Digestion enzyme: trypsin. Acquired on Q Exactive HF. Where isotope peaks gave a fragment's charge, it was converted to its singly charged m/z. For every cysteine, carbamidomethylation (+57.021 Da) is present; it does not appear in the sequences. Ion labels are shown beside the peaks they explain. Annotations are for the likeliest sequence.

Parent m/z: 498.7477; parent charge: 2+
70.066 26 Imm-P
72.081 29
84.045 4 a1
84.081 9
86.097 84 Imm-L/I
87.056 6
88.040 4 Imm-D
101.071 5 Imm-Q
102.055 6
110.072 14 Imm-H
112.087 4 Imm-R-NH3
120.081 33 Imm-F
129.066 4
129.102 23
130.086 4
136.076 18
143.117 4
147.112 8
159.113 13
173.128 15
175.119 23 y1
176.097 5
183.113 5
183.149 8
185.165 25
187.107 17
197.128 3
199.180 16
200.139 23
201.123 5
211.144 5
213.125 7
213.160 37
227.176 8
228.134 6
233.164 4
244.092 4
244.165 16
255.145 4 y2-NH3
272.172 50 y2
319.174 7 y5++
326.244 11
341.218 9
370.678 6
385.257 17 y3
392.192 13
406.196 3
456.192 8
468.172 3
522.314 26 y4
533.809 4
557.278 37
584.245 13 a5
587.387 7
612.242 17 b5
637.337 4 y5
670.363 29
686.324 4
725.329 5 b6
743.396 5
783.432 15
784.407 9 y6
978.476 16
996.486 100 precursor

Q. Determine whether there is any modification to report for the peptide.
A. Yes, the peptide carries cyclisation to pyroglutamate on the N-terminus.

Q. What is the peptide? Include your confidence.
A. (-17.03)-QTFDHIPR (99%)